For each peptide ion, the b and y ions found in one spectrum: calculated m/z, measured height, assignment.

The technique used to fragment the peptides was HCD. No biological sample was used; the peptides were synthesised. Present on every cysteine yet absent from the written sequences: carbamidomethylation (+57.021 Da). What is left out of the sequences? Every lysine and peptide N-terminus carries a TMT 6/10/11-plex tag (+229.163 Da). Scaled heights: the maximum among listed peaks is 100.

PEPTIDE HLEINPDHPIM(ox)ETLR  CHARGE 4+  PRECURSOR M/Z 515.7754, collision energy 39
	175.12;11 [y(1)]
	184.12;9 [b(1)++]
	240.66;8 [b(2)++]
	288.20;3 [y(2)]
	305.18;34 [b(3)++]
	361.72;4 [b(4)++]
	367.23;100 [b(1)]
	389.25;8 [y(3)]
	418.75;5 [b(5)++]
	438.24;8 [y(7)++]
	480.31;34 [b(2)]
	506.77;6 [y(8)++]
	518.29;7 [y(4)]
	593.31;2 [b(8)++]
	609.36;57 [b(3)]
	612.81;7 [y(10)++]
	629.33;3 [b(14)+++]
	665.33;9 [y(5)]
	669.83;2 [y(11)++]
	722.44;7 [b(4)]
	778.41;4 [y(6)]
	836.48;5 [b(5)]
	875.47;18 [y(7)]
	1012.52;3 [y(8)]
	1048.56;2 [b(7)]

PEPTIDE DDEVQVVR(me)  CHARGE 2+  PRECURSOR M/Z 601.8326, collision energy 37
	189.13;100 [y(1)]
	288.20;5 [y(2)]
	345.20;21 [b(1)]
	387.27;4 [y(3)]
	460.22;41 [b(2)]
	515.33;7 [y(4)]
	589.27;60 [b(3)]
	614.40;17 [y(5)]
	688.34;49 [b(4)]
	743.44;27 [y(6)]
	816.39;88 [b(5)]
	858.47;22 [y(7)]
	915.46;43 [b(6)]
	1014.53;15 [b(7)]

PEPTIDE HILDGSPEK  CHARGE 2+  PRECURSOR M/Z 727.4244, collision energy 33
	367.23;77 [b(1)]
	376.28;43 [y(1)]
	480.31;51 [b(2)]
	593.40;20 [b(3)]
	602.37;46 [y(3)]
	689.40;14 [y(4)]
	708.42;88 [b(4)]
	746.42;100 [y(5)]
	852.48;19 [b(6)]
	861.45;24 [y(6)]
	974.54;47 [y(7)]
	1087.62;38 [y(8)]

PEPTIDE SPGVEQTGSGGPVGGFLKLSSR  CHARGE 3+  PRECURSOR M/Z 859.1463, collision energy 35
	175.12;20 [y(1)]
	262.15;5 [y(2)]
	317.20;83 [b(1)]
	349.18;13 [y(3)]
	410.27;3 [y(5)++]
	462.27;13 [y(4)]
	466.81;4 [y(6)++]
	471.28;13 [b(3)]
	540.34;3 [y(7)++]
	568.85;7 [y(8)++]
	570.34;41 [b(4)]
	597.36;19 [y(9)++]
	695.42;36 [y(11)++]
	699.39;42 [b(5)]
	723.94;24 [y(12)++]
	752.45;23 [y(13)++]
	795.96;14 [y(14)++]
	819.52;10 [y(5)]
	824.47;26 [y(15)++]
	827.45;29 [b(6)]
	875.00;25 [y(16)++]
	928.49;12 [b(7)]
	932.61;9 [y(6)]
	939.03;26 [y(17)++]
	985.52;13 [b(8)]
	1003.55;21 [y(18)++]
	1053.08;9 [y(19)++]
	1057.59;8 [b(18)++]
	1072.55;14 [b(9)]
	1079.68;5 [y(7)]
	1081.59;11 [y(20)++]
	1114.13;4 [b(19)++]
	1129.57;17 [b(10)]
	1130.12;100 [y(21)++]
	1136.70;16 [y(8)]
	1157.64;3 [b(20)++]
	1186.59;35 [b(11)]
	1193.72;49 [y(9)]
	1201.16;19 [b(21)++]
	1292.79;8 [y(10)]
	1382.71;5 [b(13)]
	1389.84;19 [y(11)]
	1446.86;6 [y(12)]
	1503.88;11 [y(13)]
	1590.92;6 [y(14)]
	1647.94;11 [y(15)]
	1748.99;5 [y(16)]

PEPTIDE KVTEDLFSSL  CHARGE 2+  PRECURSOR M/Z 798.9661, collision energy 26
	132.10;2 [y(1)]
	219.13;13 [y(2)]
	306.17;6 [y(3)]
	453.23;4 [y(4)]
	516.31;100 [b(5)++]
	566.32;1 [y(5)]
	572.85;63 [b(6)++]
	587.43;5 [b(1)]
	646.39;91 [b(7)++]
	686.50;4 [b(2)]
	689.90;75 [b(8)++]
	733.42;36 [b(9)++]
	787.54;2 [b(3)]
	916.59;2 [b(4)]
	1031.61;6 [b(5)]
	1144.70;7 [b(6)]
	1291.77;6 [b(7)]
	1378.80;2 [b(8)]

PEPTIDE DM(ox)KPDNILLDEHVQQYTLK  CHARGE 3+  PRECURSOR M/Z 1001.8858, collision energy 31
	345.20;8 [b(1)]
	376.28;42 [y(1)]
	489.36;17 [y(2)]
	531.29;17 [b(5)++]
	590.41;25 [y(3)]
	623.36;25 [y(8)++]
	644.85;17 [b(7)++]
	687.88;25 [y(9)++]
	701.39;25 [b(8)++]
	745.40;8 [y(10)++]
	753.47;42 [y(4)]
	757.94;17 [b(9)++]
	801.94;8 [y(11)++]
	815.45;42 [b(10)++]
	879.97;33 [b(11)++]
	881.53;33 [y(5)]
	948.50;100 [b(12)++]
	972.04;8 [y(14)++]
	998.03;33 [b(13)++]
	1009.59;75 [y(6)]
	1061.57;8 [b(5)]
	1062.06;25 [b(14)++]
	1108.66;42 [y(7)]
	1126.09;17 [b(15)++]
	1245.72;8 [y(8)]
	1629.89;8 [b(10)]